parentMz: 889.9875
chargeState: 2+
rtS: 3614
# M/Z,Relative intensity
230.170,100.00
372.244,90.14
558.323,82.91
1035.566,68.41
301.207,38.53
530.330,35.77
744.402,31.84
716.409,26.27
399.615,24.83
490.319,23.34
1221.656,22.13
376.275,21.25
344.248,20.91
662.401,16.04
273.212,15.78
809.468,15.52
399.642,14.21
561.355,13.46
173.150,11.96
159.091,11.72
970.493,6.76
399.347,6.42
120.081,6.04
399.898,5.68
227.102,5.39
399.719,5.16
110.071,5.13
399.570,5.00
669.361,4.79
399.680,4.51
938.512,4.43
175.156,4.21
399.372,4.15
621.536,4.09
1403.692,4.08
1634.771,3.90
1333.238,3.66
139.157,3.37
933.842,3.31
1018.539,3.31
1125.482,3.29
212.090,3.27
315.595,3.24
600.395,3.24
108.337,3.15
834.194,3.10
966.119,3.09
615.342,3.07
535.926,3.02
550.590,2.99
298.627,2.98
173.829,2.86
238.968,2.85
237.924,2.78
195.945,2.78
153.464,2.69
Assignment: [+229.1629]-AAWWPEFTANK[+229.1629], probability 0.99
Formula: C80[13C]8H125N17[15N]2O20
Error: +2.6 ppm
Bond coverage: 10 of 10
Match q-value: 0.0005
Protein's organism: Rattus norvegicus
Measured neutral mass: 1777.960 Da
Peak identities: 120.081 is immonium F, 159.091 is immonium W, 227.102 is int PE, 230.170 is tag ion, 273.212 is a1, 301.207 is b1, 344.248 is a2, 372.244 is b2, 376.275 is y1, 490.319 is y2, 530.330 is a3, 558.323 is b3, 561.355 is y3, 662.401 is y4, 716.409 is a4, 744.402 is b4, 809.468 is y5, 938.512 is y6, 970.493 is b6, 1018.539 is y7-NH3, 1035.566 is y7, 1221.656 is y8, 1403.692 is b10

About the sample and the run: Sample species: Rattus norvegicus. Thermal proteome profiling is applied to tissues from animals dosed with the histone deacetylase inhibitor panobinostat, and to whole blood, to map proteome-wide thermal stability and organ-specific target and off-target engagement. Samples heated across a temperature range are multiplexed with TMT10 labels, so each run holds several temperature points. Peptides were produced with trypsin as the protease. Instrument: Q Exactive, HCD.